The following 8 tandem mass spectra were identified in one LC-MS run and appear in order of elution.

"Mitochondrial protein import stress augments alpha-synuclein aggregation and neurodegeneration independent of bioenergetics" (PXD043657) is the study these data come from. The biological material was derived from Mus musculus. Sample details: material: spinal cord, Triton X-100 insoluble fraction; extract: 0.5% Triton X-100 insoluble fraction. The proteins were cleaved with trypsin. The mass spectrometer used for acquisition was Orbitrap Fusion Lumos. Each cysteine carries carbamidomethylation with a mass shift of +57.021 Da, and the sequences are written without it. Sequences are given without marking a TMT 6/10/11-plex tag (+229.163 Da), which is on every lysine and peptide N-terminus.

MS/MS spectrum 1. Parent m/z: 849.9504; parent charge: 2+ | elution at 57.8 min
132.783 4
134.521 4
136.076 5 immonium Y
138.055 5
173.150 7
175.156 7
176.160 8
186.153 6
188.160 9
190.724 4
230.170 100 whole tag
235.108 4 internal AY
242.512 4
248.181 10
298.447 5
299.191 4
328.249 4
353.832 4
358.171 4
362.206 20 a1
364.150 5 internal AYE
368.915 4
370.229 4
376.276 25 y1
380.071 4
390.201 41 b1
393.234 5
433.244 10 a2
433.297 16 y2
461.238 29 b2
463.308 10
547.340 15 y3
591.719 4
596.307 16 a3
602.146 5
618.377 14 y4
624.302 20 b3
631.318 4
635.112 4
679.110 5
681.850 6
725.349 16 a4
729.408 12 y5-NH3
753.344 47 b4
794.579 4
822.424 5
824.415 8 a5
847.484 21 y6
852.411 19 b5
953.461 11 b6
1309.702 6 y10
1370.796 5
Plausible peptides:
* CAYEVTQANGK (prob. 0.99)
Formula: C67[13C]8H121N17[15N]2O23S
Mass error: +2.9 ppm
Share of listed intensity explained: 74%
Backbone bonds with an ion: 10 of 10

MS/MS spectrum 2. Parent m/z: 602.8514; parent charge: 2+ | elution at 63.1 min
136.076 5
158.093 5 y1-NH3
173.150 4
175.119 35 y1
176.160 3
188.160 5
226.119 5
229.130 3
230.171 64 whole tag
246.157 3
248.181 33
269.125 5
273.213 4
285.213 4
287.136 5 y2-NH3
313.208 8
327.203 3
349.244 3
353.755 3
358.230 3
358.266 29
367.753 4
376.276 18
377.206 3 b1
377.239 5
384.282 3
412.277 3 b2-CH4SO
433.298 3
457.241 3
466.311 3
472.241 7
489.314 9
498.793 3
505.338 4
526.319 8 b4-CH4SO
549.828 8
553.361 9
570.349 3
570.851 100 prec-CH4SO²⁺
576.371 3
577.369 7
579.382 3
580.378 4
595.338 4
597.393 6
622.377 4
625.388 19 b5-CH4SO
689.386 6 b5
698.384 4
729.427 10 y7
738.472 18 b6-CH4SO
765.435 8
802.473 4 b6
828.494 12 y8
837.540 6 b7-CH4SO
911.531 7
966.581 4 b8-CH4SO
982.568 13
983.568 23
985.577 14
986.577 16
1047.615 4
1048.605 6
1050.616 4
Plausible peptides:
* M[Oxidation]VGGVLVER (prob. 0.90)
Formula: C49[13C]4H94N13[15N]O15S
Mass error: +2.8 ppm
Share of listed intensity explained: 48%
Backbone bonds with an ion: 5 of 8

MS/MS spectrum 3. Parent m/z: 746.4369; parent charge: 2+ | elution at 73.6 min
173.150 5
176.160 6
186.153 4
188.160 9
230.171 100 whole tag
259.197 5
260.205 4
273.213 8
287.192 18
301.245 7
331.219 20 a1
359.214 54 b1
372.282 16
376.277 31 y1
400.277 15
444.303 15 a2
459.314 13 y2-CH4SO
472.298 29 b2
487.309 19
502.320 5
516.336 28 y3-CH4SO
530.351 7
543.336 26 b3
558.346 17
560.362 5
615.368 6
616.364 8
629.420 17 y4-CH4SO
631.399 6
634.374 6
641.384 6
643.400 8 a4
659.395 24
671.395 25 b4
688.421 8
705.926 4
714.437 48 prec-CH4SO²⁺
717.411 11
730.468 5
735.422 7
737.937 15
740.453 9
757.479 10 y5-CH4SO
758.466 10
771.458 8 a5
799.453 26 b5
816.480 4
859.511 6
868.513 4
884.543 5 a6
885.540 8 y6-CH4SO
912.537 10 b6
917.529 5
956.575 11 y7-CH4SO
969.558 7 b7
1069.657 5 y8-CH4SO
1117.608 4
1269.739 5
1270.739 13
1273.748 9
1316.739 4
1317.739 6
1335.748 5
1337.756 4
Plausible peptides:
* EIAQQLGM[Oxidation]K (prob. 0.99)
Formula: C59[13C]8H116N14[15N]2O19S
Mass error: +4.0 ppm
Share of listed intensity explained: 59%
Backbone bonds with an ion: 8 of 8

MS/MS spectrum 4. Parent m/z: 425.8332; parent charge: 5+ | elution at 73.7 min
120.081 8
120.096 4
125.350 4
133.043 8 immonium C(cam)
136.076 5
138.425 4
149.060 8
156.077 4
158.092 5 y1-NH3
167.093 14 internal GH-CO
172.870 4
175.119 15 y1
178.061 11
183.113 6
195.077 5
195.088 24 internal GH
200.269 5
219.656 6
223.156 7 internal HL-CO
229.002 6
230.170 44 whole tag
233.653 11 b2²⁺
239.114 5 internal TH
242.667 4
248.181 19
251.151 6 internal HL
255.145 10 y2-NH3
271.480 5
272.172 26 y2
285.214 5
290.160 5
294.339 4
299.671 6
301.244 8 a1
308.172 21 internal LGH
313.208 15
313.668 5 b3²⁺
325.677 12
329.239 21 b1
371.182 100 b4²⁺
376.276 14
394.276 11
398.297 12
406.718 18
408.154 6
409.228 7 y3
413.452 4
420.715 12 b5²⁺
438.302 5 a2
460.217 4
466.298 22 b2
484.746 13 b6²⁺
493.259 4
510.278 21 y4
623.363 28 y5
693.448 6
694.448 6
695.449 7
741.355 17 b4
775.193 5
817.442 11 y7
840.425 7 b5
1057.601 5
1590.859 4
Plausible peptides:
* VHCDVQQVLGHLTHPR (prob. 0.99)
Formula: C89[13C]4H150N29[15N]O25S
Mass error: +3.9 ppm
Share of listed intensity explained: 64%
Backbone bonds with an ion: 12 of 15

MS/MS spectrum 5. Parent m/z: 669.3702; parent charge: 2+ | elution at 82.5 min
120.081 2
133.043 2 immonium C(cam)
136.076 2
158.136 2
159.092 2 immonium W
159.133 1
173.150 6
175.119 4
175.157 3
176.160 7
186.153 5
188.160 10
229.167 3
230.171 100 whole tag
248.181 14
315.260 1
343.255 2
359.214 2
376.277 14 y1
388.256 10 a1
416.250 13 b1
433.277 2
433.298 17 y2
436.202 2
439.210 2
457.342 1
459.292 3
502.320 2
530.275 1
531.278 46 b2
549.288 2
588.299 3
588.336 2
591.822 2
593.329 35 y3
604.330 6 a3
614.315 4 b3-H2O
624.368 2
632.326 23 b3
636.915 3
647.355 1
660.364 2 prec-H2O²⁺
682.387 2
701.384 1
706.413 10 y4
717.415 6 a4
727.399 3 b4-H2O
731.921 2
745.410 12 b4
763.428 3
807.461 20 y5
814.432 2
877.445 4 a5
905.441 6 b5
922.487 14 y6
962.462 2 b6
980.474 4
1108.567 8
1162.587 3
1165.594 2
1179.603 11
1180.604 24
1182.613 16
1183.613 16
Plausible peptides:
* WDTICGK (prob. 0.99)
Formula: C54[13C]8H98N12[15N]2O16S
Mass error: +3.2 ppm
Share of listed intensity explained: 65%
Backbone bonds with an ion: 6 of 6

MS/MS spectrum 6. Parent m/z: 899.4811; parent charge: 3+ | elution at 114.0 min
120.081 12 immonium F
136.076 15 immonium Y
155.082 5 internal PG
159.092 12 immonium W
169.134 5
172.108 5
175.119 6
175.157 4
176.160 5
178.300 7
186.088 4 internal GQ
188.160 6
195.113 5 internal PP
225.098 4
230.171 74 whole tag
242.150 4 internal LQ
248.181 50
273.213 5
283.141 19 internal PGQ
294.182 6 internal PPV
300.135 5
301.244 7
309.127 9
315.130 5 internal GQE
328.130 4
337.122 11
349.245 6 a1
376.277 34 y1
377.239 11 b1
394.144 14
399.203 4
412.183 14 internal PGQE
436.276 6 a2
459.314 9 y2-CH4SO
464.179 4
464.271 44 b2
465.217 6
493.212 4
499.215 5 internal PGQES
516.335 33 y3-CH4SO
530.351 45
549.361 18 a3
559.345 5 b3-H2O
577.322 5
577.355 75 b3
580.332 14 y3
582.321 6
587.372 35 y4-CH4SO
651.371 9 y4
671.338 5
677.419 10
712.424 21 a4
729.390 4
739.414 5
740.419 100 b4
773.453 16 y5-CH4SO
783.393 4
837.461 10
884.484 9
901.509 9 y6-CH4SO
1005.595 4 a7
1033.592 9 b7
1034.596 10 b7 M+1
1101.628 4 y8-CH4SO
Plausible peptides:
* FSLYPPVPGQESSLQWAGM[Oxidation]K (prob. 0.90)
Formula: C119[13C]8H192N26[15N]2O34S
Mass error: +4.8 ppm
Share of listed intensity explained: 71%
Backbone bonds with an ion: 8 of 19

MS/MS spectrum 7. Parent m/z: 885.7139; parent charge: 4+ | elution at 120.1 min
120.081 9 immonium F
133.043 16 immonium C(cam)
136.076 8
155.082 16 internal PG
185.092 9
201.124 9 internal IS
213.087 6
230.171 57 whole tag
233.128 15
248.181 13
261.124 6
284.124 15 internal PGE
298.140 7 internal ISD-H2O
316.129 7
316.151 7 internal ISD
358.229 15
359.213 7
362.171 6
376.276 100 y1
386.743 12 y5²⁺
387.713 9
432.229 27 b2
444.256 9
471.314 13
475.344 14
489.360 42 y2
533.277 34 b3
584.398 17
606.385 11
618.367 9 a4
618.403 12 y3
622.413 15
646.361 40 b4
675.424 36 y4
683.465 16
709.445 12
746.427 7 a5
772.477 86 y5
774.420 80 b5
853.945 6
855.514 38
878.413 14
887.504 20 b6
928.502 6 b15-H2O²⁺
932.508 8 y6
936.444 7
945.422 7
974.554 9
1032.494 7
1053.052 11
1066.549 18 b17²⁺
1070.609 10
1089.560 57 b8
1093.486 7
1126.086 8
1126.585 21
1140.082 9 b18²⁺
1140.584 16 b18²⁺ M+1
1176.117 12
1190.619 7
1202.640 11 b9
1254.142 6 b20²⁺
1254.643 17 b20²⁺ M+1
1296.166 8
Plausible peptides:
* SDTLQISDLLVSESREEFVETCPGELK (prob. 0.99)
Formula: C147[13C]8H253N35[15N]2O54S
Mass error: +4.1 ppm
Share of listed intensity explained: 67%
Backbone bonds with an ion: 16 of 26
Looks chimeric with: QILVGDIGDTVEDPYTSFVK (3+, m/z 885.49): b2 471.31, y2 475.34, b3 584.40, y3 622.41, b4 683.47, y4 709.45, b6 855.51, y7 1070.61

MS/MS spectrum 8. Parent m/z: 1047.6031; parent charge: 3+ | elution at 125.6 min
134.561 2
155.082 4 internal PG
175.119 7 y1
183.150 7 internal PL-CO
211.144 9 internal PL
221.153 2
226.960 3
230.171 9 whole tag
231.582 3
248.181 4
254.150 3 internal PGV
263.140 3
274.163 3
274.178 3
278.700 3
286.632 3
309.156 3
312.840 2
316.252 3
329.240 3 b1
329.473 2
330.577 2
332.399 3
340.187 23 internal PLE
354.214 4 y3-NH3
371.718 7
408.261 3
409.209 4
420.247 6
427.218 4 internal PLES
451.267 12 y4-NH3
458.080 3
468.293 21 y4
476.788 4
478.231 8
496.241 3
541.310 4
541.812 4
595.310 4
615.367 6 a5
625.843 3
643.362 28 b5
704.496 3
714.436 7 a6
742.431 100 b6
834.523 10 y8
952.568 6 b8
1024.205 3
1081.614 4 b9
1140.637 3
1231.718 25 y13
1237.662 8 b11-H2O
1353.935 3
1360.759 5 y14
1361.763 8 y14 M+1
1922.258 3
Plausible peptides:
* VEGGAVPLESSVLVTIEPAGTAPGVIPPVR (prob. 0.90)
Formula: C139[13C]4H239N34[15N]O43
Mass error: +5.7 ppm
Share of listed intensity explained: 74%
Backbone bonds with an ion: 10 of 29